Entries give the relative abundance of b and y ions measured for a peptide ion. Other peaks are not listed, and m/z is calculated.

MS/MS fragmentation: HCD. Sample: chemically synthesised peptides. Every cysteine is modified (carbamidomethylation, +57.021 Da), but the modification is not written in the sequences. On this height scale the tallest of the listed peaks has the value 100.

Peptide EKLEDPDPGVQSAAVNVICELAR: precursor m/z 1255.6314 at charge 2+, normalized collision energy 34
- 175.119 | 83 "y1"
- 615.298 | 34 "b5"
- 827.378 | 40 "b7"
- 1144.614 | 26 "y10"
- 1302.683 | 34 "y12"
- 1430.742 | 35 "y13"
- 1683.885 | 100 "y16"

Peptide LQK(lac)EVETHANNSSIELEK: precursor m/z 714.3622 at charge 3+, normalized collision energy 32
- 147.113 | 41 "y1"
- 242.150 | 100 "b2"
- 276.155 | 32 "y2"
- 316.187 | 3 "y5^2+"
- 389.239 | 26 "y3"
- 442.266 | 34 "b3"
- 518.282 | 24 "y4"
- 519.267 | 4 "b8^2+"
- 554.785 | 3 "b9^2+"
- 571.309 | 3 "b4"
- 621.310 | 12 "y11^2+"
- 631.366 | 2 "y5"
- 668.828 | 3 "b11^2+"
- 670.377 | 6 "b5"
- 671.833 | 20 "y12^2+"
- 712.344 | 4 "b12^2+"
- 718.398 | 12 "y6"
- 736.355 | 12 "y13^2+"
- 785.889 | 21 "y14^2+"
- 805.430 | 6 "y7"
- 812.402 | 1 "b14^2+"
- 850.410 | 47 "y15^2+"
- 900.467 | 1 "b7"
- 919.473 | 5 "y8"
- 933.466 | 1 "b16^2+"
- 950.468 | 70 "y16^2+"
- 1014.498 | 2 "y17^2+"
- 1033.516 | 15 "y9"
- 1104.553 | 22 "y10"
- 1108.563 | 1 "b9"
- 1241.612 | 7 "y11"
- 1336.649 | 1 "b11"
- 1342.660 | 6 "y12"
- 1471.702 | 2 "y13"
- 1510.713 | 1 "b13"
- 1570.771 | 2 "y14"
- 1699.813 | 1 "y15"
- 1752.840 | 1 "b15"

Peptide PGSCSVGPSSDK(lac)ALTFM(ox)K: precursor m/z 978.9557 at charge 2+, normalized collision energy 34
- 147.113 | 65 "y1"
- 155.081 | 39 "b2"
- 242.114 | 68 "b3"
- 294.148 | 59 "y2"
- 441.217 | 39 "y3"
- 542.264 | 55 "y4"
- 645.266 | 46 "b7"
- 655.348 | 28 "y5"
- 726.385 | 40 "y6"
- 1312.645 | 54 "y11"
- 1369.667 | 100 "y12"